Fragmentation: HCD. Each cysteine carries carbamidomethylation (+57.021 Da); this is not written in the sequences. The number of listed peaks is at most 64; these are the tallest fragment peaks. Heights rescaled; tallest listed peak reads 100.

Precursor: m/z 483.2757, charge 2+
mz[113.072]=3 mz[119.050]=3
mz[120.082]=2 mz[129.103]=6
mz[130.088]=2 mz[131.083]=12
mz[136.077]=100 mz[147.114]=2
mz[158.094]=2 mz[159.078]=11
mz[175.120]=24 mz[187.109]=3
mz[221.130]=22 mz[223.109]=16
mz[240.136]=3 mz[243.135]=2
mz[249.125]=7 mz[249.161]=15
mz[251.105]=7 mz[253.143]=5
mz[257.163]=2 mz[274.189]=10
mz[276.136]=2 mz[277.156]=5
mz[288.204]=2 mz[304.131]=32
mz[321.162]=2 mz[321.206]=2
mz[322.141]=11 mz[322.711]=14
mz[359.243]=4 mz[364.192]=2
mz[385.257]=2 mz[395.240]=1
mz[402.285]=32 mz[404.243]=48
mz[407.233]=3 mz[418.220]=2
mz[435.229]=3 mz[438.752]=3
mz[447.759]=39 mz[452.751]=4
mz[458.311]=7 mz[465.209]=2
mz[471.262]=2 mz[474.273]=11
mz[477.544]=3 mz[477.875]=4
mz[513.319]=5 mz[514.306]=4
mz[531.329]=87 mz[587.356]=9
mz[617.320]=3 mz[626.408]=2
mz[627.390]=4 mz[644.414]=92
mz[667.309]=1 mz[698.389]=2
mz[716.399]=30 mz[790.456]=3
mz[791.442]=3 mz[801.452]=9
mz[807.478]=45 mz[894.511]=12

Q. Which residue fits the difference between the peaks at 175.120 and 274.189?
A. The residue matching the gap of 99.069 is valine (V), residue mass 99.068.

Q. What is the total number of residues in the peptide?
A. It has 8 residues.

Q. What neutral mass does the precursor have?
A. The m/z less the proton mass (1.00728), all multiplied by 2, is 964.537 Da.

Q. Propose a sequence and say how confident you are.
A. ASYLEKVR [0.90]; ASYIEKVR [0.10]

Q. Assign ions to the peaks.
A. 175.12 y1; 274.19 y2; 402.29 y3; 531.33 y4; 644.41 y5; 322.71 y5 2+; 807.48 y6; 404.24 y6 2+; 894.51 y7; 447.76 y7 2+; 159.08 b2; 322.14 b3; 435.23 b4; 791.44 b7; 158.09 y1-NH3; 257.16 y2-NH3; 385.26 y3-NH3; 513.32 y4-H2O; 514.31 y4-NH3; 626.41 y5-H2O; 627.39 y5-NH3; 790.46 y6-NH3; 395.24 y6-H2O 2+; 438.75 y7-H2O 2+; 304.13 b3-H2O; 131.08 a2; 407.23 a4; 474.27 p-H2O 2+; 223.11 SY-CO internal; 243.14 LE internal; 249.16 YL-CO internal; 251.11 SY internal; 277.16 YL internal; 364.19 SYL internal; 136.08 Y immonium